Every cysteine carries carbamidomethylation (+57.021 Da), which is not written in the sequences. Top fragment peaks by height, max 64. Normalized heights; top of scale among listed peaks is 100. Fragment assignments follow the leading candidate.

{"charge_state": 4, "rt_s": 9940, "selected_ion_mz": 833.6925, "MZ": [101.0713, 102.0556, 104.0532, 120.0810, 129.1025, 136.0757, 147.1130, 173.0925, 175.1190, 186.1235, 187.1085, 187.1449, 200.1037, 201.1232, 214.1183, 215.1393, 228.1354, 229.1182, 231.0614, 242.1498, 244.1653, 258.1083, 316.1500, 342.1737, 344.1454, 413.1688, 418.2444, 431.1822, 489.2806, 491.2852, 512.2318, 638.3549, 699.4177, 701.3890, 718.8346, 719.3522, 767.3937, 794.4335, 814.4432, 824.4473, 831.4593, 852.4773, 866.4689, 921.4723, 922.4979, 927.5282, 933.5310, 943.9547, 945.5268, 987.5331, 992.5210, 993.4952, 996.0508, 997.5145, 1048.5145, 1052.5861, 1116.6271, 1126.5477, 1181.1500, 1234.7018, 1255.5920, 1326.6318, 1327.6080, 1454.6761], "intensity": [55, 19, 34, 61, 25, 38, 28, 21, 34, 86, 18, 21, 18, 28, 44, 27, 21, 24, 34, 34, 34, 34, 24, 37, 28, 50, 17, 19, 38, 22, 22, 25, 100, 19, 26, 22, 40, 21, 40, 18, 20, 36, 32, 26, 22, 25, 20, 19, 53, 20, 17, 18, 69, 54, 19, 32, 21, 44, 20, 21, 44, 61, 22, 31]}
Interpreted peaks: 175.1190 [y1], 418.2444 [y4], 489.2806 [y5], 699.4177 [y7], 814.4432 [y8], 927.5282 [y9], 1234.7018 [y12], 852.4773 [y16^2], 945.5268 [y18^2], 996.0508 [y19^2], 1052.5861 [y20^2], 1116.6271 [y21^2], 1181.1500 [y22^2], 231.0614 [b2], 344.1454 [b3], 431.1822 [b4], 794.4335 [y15-NH3^2], 987.5331 [y19-NH3^2], 413.1688 [b4-H2O], 512.2318 [b5-H2O], 316.1500 [a3], 101.0713 [immonium Q], 102.0556 [immonium E]
Sequence: DDISVEALQEQLTSVVQEIGHLIDPIATAAR 99%
Explained intensity: 39%
Protein: Talin-2 (TLN2, Q9Y4G6)
Probably co-isolated: NVQAEEMVEFSSGLK (2+, m/z 834.40): 147.1130 [y1], 214.1183 [b2], 491.2852 [y5], 638.3549 [y6], 767.3937 [y7], 866.4689 [y8], 1126.5477 [y10], 1255.5920 [y11], 1326.6318 [y12]

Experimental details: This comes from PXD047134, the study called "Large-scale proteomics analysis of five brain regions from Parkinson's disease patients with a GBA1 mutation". The biological material was derived from Homo sapiens. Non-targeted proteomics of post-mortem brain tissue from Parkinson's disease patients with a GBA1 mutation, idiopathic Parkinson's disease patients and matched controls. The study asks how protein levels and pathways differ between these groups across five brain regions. Sample details: material: brain tissue; clinical group: idiopathic Parkinson's disease. Peptides were produced with trypsin as the protease. Recorded with HCD fragmentation (instrument: Q Exactive HF).